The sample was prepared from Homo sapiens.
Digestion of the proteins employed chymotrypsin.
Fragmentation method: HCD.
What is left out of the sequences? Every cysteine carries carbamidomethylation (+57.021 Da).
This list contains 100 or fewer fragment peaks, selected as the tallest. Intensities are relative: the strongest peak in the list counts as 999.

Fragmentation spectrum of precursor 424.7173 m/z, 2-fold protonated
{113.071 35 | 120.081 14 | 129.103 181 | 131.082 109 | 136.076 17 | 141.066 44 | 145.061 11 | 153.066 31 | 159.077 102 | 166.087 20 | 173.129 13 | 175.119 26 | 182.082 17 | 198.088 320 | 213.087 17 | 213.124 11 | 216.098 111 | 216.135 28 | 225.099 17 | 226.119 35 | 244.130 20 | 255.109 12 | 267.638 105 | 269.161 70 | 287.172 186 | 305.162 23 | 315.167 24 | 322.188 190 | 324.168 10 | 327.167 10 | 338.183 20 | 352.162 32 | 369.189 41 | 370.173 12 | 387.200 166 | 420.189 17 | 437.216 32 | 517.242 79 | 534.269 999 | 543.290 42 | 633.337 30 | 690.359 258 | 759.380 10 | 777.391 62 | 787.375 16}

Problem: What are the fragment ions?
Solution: 166.087 y1 +F, 322.188 y2 +R, 437.216 y3 +D, 534.269 y4 +P, 267.638 y4++, 633.337 y5 +V, 690.359 y6 +G, 777.391 y7 +S, 159.077 b2 +AS, 216.098 b3 +G, 315.167 b4 +V, 305.162 y2-NH3, 420.189 y3-NH3, 517.242 y4-NH3, 759.380 y7-H2O, 141.066 b2-H2O, 198.088 b3-H2O, 131.082 a2, 287.172 a4, 145.061 internal SG, 213.087 internal PD, 226.119 internal SGV-H2O, 244.130 internal SGV, 369.189 internal PDR, 120.081 Imm-F

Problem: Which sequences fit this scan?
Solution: ASGVPDRF
Est. probability: 99%

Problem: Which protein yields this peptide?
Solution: Immunoglobulin kappa variable 2D-28 (IGKV2D-28, P01615), residues 80 to 87 (not unique: other genes encoding it, 1).